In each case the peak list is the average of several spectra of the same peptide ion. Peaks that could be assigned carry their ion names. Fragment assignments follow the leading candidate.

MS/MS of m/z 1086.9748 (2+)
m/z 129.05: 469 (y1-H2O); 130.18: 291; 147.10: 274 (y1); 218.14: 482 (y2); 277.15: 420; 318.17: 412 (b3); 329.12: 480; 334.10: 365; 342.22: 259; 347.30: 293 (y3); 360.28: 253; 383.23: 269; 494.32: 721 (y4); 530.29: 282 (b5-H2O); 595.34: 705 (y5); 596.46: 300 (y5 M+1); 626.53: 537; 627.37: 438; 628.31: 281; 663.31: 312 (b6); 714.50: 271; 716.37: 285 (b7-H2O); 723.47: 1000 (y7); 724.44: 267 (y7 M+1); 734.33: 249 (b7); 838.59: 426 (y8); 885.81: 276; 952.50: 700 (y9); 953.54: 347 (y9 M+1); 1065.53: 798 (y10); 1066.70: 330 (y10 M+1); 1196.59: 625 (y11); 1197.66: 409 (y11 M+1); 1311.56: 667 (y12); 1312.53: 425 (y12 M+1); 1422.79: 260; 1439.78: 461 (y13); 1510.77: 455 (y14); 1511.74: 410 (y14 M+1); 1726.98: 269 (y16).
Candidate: LGM[Oxidation]ETDAQDMLNDGATFEAK (prob. 99%)
Share of listed intensity explained: 74%
Stretches of unproven order: L1-M3, T5-D6, G14-A15

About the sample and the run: The analysed material came from Zea mays. Fragmentation | HCD. MS2 resolution: low (0.5 m/z tolerance).